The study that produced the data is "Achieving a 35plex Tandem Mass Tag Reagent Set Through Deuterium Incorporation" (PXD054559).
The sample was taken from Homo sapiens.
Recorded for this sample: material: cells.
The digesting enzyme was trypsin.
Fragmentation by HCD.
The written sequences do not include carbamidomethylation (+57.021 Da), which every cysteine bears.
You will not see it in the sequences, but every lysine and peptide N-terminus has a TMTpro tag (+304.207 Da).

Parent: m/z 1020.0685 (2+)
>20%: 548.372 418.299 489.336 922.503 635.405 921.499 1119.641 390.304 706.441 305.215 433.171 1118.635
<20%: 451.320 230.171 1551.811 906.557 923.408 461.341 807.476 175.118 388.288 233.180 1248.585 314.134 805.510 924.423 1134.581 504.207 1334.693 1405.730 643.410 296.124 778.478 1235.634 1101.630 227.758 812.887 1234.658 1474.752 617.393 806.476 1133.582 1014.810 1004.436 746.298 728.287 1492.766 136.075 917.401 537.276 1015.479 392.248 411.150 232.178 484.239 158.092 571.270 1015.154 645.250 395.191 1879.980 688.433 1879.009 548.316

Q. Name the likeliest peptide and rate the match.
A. LAPGYDPDTVASPK
Probability: 99%
Runners-up: none found

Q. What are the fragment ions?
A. 136.075 imm. Y; 296.124 internal PDT-H2O; 305.215 tag ion; 314.134 internal PDT; 390.304 a1; 418.299 b1; 433.171 internal PGYD; 451.320 y1; 461.341 a2; 484.239 internal PDTVA; 489.336 b2; 548.372 y2; 571.270 internal PDTVAS; 617.393 y3-H2O; 635.405 y3; 643.410 b4; 645.250 internal PGYDPD; 688.433 y4-H2O; 706.441 y4; 778.478 a5; 805.510 y5; 806.476 b5; 906.557 y6; 921.499 b6; 922.503 b6 isotope; 1118.635 y8; 1119.641 y8 isotope; 1133.582 b8; 1134.581 b8 isotope

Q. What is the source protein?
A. E3 ubiquitin-protein ligase HECTD1 (HECTD1, Q9ULT8), residues 1334 to 1347.

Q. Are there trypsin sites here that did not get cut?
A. There are none.

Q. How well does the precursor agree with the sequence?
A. Error in ppm: -0.4 (calculated m/z 1020.0689).